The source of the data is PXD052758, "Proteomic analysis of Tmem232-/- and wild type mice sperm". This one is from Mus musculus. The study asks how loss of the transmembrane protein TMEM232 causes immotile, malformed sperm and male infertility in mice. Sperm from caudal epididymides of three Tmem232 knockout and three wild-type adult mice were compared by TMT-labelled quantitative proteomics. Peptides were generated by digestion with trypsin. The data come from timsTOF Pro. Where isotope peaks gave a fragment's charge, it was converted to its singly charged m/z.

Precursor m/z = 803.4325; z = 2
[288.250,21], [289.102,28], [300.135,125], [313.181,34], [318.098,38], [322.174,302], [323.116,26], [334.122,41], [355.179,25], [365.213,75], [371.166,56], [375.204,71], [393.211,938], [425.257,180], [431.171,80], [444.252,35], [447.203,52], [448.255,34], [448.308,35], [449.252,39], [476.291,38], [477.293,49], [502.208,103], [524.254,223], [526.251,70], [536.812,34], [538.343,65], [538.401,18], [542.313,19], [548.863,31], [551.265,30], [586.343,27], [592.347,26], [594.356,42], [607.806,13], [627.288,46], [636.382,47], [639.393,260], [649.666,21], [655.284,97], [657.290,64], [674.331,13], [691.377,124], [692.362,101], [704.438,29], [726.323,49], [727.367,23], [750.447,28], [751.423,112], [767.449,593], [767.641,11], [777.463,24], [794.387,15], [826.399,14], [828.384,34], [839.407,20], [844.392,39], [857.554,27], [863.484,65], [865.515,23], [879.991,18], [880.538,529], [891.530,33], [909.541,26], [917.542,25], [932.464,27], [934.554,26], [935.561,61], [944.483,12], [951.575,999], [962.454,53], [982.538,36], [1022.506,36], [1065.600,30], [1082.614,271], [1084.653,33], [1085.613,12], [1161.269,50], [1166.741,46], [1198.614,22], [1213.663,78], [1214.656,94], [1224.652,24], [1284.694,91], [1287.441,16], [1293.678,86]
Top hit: (pyro)-QLPAMMALQTLHLR (99%)
PTMs: cyclisation to pyroglutamate on the N-terminus | Monoisotopic mass: 1604.8531 Da | Bond coverage: 10 of 13 | Organism: Mus musculus | Neutral mass: 1604.850 Da | Residues whose order the peaks leave open: Q1-L2, H12-R14
Peak labels: 425.257: y3; 538.343: y4; 639.393: y5; 767.449: y6; 880.538: y7; 951.575: y8; 476.291: y8++; 1082.614: y9; 1213.663: y10; 1284.694: y11; 691.377: y12++; 322.174: b3; 393.211: b4; 524.254: b5; 655.284: b6; 726.323: b7; 839.407: b8; 934.554: y8-NH3; 1065.600: y9-NH3; 375.204: b4-H2O; 300.135: int. PAM; 1214.656: y10 isotope